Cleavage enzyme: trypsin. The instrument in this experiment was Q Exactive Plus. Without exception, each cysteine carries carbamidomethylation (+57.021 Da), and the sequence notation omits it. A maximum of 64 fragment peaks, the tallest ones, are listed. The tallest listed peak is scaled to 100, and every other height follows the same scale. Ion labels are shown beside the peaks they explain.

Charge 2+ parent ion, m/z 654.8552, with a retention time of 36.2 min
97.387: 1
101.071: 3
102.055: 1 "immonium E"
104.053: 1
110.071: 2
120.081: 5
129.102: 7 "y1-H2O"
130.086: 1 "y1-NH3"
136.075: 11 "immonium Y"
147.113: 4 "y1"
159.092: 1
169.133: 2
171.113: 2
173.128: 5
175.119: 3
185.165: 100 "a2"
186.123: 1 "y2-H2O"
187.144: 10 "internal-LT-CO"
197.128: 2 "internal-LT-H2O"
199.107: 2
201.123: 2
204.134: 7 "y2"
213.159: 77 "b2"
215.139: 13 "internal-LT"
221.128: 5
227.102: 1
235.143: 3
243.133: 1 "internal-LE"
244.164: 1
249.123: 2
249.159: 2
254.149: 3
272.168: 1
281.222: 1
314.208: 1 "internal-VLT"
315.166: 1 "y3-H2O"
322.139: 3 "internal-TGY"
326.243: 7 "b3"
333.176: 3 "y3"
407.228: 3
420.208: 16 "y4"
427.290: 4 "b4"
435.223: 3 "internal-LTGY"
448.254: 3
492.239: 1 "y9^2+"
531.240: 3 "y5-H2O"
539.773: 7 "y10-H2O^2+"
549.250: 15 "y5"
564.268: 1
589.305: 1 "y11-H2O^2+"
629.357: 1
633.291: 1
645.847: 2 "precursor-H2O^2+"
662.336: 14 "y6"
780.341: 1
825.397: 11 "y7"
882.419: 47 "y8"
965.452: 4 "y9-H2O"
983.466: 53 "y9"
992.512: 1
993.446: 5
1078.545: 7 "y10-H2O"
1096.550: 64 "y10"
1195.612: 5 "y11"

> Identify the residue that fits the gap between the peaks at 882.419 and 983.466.
The residue matching the gap of 101.047 is threonine (T), residue mass 101.048.

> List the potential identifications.
LVLTGYLESEGK [very strong, 99%]

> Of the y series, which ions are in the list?
y1, y2, y3, y4, y5, y6, y7, y8, y9, y10 and y11.

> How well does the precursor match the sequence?
The mass error is -1.1 ppm, as the calculated m/z is 654.8559.